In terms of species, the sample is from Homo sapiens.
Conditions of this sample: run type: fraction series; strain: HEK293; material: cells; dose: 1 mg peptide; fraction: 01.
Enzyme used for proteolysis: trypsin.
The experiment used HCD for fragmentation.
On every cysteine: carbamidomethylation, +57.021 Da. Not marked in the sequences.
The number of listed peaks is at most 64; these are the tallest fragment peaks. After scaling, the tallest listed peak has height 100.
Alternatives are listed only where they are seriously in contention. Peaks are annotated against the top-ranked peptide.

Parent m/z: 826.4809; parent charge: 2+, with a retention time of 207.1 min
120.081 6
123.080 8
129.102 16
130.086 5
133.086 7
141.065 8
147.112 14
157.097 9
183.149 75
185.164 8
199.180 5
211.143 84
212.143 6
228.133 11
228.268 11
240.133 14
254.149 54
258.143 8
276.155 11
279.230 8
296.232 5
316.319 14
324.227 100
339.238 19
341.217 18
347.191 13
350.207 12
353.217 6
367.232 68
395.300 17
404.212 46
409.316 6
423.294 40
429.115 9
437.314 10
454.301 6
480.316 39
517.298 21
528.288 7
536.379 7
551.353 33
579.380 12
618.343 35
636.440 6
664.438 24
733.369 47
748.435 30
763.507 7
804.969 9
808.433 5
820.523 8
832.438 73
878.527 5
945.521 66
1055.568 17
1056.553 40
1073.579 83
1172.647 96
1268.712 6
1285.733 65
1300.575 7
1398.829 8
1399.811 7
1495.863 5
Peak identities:
147.112,y(1) +K
276.155,y(2) +E
347.191,y(3) +A
404.212,y(4) +G
517.298,y(5) +L
618.343,y(6) +T
733.369,y(7) +D
832.438,y(8) +V
945.521,y(9) +L
1073.579,y(10) +Q
1172.647,y(11) +V
1285.733,y(12) +L
1495.863,y(14) +PI
748.435,y(14) 2+
157.097,b(1) +(+43.01)-L
254.149,b(2) +P
367.232,b(3) +I
480.316,b(4) +L
579.380,b(5) +V
820.523,b(7) +QL
130.086,y(1)-NH3
258.143,y(2)-H2O
1055.568,y(10)-H2O
1056.553,y(10)-NH3
528.288,y(10)-H2O 2+
1268.712,y(12)-NH3
129.102,a(1)
339.238,a(3)
183.149,PI-CO internal
211.143,PI internal
228.133,VQ internal
324.227,PIL internal
341.217,LVQ internal
423.294,PILV internal
454.301,ILVQ internal
551.353,PILVQ internal
664.438,PILVQL internal
Candidate: (+43.01)-LPILVQLVDTLGAEK, 99%
Modified residues: carbamylation on the N-terminus; Intensity explained: 85%; Source protein: HEAT repeat-containing protein 1 (HEATR1, Q9H583); Location: 1396-1410; Precursor neutral mass: 1650.947 Da